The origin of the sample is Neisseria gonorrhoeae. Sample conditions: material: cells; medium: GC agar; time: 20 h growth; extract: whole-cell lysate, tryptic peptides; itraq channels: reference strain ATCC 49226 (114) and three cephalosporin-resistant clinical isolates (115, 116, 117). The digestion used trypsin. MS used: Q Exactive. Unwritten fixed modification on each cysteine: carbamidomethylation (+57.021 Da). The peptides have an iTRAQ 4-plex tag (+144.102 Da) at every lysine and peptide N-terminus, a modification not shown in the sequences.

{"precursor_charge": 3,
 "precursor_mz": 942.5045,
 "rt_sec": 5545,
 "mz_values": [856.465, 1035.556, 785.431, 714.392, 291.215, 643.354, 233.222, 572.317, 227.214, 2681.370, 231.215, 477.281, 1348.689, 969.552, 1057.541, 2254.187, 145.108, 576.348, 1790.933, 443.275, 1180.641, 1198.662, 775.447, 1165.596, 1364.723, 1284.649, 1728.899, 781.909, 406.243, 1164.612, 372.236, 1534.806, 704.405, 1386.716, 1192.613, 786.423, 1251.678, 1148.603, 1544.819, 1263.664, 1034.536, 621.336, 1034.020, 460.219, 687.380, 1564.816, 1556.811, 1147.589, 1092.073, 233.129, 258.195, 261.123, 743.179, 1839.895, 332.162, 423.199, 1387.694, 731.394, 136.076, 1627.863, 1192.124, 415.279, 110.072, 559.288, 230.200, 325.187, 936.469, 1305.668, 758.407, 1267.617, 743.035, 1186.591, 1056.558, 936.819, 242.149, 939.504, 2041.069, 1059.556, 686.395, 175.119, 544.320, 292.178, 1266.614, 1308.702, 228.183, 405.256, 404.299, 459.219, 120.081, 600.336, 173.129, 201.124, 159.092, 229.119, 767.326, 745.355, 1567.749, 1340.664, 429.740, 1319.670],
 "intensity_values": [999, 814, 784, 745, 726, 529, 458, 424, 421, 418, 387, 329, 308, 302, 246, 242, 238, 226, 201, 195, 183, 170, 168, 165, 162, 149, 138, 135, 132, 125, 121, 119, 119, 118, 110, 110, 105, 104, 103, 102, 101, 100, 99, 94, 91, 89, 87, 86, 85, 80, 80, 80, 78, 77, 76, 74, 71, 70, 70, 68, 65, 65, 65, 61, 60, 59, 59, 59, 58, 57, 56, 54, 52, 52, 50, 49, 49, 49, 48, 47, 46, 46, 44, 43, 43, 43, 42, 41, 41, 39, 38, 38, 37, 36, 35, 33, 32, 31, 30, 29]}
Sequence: no reliable match